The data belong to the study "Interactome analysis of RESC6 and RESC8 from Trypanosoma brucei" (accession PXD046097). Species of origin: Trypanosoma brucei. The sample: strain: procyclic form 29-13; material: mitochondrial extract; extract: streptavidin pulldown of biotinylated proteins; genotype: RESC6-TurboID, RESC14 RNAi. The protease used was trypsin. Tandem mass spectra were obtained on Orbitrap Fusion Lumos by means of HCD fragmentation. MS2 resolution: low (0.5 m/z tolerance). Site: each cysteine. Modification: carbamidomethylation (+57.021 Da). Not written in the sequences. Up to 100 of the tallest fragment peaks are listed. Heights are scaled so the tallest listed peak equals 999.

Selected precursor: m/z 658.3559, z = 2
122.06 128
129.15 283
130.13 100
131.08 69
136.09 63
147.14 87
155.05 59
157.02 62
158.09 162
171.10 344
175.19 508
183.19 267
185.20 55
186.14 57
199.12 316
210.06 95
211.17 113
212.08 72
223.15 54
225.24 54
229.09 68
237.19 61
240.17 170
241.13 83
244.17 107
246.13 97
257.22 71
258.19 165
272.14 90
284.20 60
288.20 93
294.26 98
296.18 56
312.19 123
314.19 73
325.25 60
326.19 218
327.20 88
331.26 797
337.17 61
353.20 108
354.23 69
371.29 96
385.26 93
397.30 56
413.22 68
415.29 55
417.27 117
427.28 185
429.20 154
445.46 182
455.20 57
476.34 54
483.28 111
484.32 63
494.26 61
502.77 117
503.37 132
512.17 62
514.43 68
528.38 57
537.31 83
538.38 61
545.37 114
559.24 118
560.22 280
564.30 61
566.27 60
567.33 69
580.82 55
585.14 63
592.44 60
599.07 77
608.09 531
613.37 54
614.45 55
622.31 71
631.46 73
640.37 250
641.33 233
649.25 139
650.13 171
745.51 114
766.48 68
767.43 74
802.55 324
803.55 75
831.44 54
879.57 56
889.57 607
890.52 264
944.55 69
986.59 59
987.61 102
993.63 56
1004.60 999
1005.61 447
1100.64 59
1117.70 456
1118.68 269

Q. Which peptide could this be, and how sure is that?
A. TPIDSGSLQNKR
Reliability: 0.99

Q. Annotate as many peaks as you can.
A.
a2 171.10
y1 175.19
b2 199.12
a3 284.20
b3-H2O 294.26
b3 312.19
y3 417.27
b4 427.28
y8^2 445.46
y9^2 502.77
b5 514.43
y4-NH3 528.38
y4 545.37
y11^2 608.09
b7-H2O 640.37
y6 745.51
y7 802.55
y7 M+1 803.55
y8 889.57
y8 M+1 890.52
y9-H2O 986.59
y9-NH3 987.61
y9 1004.60
y9 M+1 1005.61
y10-NH3 1100.64
y10 1117.70
y10 M+1 1118.68

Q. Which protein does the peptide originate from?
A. Uncharacterized protein (Tb07.22O10.540, Q57XM5), residues 253 to 264.

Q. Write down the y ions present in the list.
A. y1, y3, y4, y6, y7, y8, y9, y10 and y11.